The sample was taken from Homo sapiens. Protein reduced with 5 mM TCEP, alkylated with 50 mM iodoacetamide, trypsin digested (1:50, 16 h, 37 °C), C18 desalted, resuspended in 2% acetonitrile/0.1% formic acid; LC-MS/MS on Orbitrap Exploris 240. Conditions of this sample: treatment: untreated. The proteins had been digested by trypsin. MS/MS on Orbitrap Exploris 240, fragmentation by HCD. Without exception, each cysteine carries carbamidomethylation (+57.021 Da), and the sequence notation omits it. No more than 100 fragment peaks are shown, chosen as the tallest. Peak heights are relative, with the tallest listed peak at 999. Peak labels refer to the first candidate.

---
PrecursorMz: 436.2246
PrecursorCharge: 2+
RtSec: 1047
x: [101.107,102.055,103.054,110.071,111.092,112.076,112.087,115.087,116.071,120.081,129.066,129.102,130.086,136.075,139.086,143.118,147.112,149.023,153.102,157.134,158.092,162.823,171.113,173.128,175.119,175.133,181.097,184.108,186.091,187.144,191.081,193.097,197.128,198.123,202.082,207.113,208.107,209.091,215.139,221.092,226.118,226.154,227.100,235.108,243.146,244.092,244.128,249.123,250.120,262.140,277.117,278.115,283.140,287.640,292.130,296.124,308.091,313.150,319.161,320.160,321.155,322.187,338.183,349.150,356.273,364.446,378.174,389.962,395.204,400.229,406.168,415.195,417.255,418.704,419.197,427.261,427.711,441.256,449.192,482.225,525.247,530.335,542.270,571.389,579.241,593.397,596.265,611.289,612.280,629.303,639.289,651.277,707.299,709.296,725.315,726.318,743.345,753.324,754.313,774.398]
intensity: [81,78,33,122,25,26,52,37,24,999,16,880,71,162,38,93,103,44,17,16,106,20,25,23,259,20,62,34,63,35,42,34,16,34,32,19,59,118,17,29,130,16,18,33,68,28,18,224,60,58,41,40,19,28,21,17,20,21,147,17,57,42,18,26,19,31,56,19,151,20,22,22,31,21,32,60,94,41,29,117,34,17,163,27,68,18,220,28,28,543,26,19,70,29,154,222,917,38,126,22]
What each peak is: 101.107 -> a1, 112.087 -> imm. R-NH3, 120.081 -> imm. F, 136.075 -> imm. Y, 158.092 -> y1-NH3, 175.119 -> y1, 193.097 -> int(GY-CO), 202.082 -> int(NS), 207.113 -> int(SF-CO), 221.092 -> int(GY), 226.118 -> b2-NH3, 235.108 -> int(SF), 243.146 -> b2, 292.130 -> int(SFG), 313.150 -> b3-NH3, 321.155 -> y2-NH3, 338.183 -> y2, 349.150 -> int(NSF), 378.174 -> y3-NH3, 395.204 -> y3, 406.168 -> int(NSFG), 427.711 -> precursor-NH3++, 525.247 -> y4-NH3, 542.270 -> y4, 611.289 -> y5-H2O, 612.280 -> y5-NH3, 629.303 -> y5, 726.318 -> y6-NH3, 743.345 -> y6
Suggested sequence: KNSFGYR (0.99)
Modified residues: none
Molecular formula: C39H58N12O11
Calculated monoisotopic mass: 870.4348 Da
Error: -0.2 ppm
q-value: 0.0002
Protein: La-related protein 4B (LARP4B, Q92615)
Residues: 496-502
Species: Homo sapiens
Order not shown by the fragments: none